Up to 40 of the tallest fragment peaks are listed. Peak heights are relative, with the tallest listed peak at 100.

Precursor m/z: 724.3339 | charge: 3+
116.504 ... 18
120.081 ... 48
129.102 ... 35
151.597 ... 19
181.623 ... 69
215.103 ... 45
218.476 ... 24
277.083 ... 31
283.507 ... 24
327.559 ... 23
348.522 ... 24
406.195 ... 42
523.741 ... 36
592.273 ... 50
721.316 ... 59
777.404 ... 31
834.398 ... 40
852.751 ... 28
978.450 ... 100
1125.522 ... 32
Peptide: VDSSKPSGSNSFGSIEWSDGK
Probability correct: 0.90
Formula: C92H139N25O36
Theoretical neutral mass: 2169.9815 Da
Precursor mass error: -0.7 ppm
Share of listed intensity explained: 63%
Backbone bonds with an ion: 7 of 20
Order taken from the database: V1-D2, S3-S11, G13-S14, S18-K21
Peaks accounted for: y9+ 978.450, y6+ 721.316, y5+ 592.273, imm. F 120.081, b2+ 215.103, y4+ 406.195, y7+ 834.398, b11++ 523.741, y1-H2O+ 129.102, y10+ 1125.522

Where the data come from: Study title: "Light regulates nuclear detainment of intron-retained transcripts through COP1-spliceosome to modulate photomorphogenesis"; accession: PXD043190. Source species: Arabidopsis thaliana. Recorded for this sample: genotype: DCS2 overexpression (YFP tag); treatment: immunoprecipitation bait DCS2 (YFP tag). The peptides come from proteins digested with trypsin. Acquisition details: instrument Orbitrap Fusion, fragmentation HCD.